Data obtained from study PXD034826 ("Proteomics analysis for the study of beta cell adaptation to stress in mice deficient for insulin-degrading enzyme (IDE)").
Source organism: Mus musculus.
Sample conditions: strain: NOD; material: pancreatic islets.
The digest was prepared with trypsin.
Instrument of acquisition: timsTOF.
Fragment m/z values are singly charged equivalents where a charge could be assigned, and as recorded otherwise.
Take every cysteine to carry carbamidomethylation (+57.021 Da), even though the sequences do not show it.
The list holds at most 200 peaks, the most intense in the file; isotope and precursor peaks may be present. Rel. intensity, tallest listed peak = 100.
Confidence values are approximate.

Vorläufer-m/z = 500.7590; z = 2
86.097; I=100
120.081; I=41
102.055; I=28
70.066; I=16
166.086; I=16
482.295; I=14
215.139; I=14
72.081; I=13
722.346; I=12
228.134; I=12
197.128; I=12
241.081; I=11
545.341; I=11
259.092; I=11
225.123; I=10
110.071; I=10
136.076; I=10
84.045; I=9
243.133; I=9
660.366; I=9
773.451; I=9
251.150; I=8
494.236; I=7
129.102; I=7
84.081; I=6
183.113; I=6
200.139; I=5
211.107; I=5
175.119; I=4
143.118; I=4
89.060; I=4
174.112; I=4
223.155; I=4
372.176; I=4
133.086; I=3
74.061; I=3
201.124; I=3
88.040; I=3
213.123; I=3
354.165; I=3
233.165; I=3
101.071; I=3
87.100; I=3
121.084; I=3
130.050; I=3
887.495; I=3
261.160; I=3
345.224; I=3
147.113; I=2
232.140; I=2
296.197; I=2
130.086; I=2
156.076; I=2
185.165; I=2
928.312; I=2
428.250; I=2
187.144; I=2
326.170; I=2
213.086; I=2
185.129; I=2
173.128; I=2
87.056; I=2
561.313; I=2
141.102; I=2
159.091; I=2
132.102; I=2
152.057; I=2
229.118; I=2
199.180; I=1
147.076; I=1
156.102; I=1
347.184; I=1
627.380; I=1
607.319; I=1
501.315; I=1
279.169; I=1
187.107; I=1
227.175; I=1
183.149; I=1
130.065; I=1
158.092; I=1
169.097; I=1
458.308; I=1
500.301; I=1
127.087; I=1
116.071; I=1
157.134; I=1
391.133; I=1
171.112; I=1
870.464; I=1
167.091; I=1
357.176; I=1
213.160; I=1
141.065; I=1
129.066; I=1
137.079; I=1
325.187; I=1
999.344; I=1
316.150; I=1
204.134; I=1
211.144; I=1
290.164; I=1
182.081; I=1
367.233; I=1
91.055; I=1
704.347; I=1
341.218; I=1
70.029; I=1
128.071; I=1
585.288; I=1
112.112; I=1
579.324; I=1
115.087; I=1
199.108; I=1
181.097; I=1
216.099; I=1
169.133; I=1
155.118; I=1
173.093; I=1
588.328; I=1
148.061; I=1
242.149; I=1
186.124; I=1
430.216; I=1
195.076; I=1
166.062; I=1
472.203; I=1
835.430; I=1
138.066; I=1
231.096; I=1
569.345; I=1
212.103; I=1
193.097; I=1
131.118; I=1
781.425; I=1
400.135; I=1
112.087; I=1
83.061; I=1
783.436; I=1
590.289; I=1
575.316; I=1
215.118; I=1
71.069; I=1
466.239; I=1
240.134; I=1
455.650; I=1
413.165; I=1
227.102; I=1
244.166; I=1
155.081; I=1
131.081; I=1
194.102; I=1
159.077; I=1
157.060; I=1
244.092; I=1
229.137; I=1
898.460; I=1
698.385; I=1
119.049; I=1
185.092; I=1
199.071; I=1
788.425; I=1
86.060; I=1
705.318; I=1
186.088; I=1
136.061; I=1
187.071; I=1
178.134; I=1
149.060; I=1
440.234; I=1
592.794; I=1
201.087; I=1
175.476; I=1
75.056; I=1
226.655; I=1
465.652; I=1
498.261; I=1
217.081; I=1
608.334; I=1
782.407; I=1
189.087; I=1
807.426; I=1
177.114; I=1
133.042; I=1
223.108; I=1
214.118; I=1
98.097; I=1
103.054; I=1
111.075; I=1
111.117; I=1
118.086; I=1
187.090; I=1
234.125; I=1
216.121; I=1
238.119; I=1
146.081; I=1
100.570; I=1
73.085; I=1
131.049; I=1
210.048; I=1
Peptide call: HLNEIDLF [0.65]
Ions assigned:
* 86.10 = imm L/I
* 120.08 = imm F
* 102.06 = imm E
* 166.09 = y1
* 722.35 = b6
* 110.07 = imm H
* 84.05 = imm E-H2O
* 251.15 = b2
* 494.24 = b4
* 223.16 = a2
* 88.04 = imm D
* 87.10 = imm L/I 13C
* 121.08 = imm F 13C
* 261.16 = y2-H2O
* 87.06 = imm N
* 347.18 = b3-H2O
* 607.32 = b5
* 279.17 = y2
* 167.09 = y1 13C
* 357.18 = internal LNE
* 579.32 = a5
* 472.20 = internal NEID
* 835.43 = b7
* 590.29 = b5-NH3
* 466.24 = a4
* 705.32 = b6-NH3
* 111.08 = imm H 13C